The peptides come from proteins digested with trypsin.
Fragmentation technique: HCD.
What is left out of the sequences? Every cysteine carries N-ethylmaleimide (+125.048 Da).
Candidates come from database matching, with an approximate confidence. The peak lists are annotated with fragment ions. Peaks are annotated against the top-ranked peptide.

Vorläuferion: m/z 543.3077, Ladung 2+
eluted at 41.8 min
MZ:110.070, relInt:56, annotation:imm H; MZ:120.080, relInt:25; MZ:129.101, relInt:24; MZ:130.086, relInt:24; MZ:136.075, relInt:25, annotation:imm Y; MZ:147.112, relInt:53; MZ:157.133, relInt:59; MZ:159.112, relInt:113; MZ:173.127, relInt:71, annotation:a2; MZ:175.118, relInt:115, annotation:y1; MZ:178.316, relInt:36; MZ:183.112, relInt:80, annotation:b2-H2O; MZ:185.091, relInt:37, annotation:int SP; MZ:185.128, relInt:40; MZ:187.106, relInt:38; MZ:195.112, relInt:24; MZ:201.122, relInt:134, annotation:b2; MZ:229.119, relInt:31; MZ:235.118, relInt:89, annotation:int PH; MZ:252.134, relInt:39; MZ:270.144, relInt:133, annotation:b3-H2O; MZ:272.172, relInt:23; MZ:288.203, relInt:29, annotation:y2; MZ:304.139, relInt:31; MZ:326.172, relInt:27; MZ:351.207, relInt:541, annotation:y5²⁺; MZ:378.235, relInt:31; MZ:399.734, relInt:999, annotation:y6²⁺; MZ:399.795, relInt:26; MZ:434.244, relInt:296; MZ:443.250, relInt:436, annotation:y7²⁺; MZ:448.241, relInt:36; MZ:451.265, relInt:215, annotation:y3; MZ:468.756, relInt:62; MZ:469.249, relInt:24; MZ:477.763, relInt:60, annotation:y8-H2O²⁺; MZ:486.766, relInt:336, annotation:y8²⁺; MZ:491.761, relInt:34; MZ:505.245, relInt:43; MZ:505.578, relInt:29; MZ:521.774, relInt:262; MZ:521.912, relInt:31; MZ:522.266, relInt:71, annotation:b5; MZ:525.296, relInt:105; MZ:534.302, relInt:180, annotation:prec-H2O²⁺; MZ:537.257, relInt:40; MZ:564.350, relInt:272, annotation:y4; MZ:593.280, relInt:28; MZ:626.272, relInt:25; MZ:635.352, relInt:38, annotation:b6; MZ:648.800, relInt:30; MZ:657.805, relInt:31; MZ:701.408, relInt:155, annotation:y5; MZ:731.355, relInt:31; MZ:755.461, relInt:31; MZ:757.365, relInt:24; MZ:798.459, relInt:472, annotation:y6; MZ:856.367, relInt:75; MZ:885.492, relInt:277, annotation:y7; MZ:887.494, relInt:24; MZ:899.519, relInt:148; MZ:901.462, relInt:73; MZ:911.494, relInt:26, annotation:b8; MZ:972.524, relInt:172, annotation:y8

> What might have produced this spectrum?
1) LSSPHIYIR (very strong)

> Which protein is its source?
RHTO0S09e03950g1_1 (RHTO0S_09e03950g, A0A061B4J8, Rhodotorula toruloides), residues 46 to 54 (shared; other genes: 2).

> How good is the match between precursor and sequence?
Calc. m/z 543.3087, error -1.9 ppm.

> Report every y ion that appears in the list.
y1, y2, y3, y4, y5, y6, y7 and y8.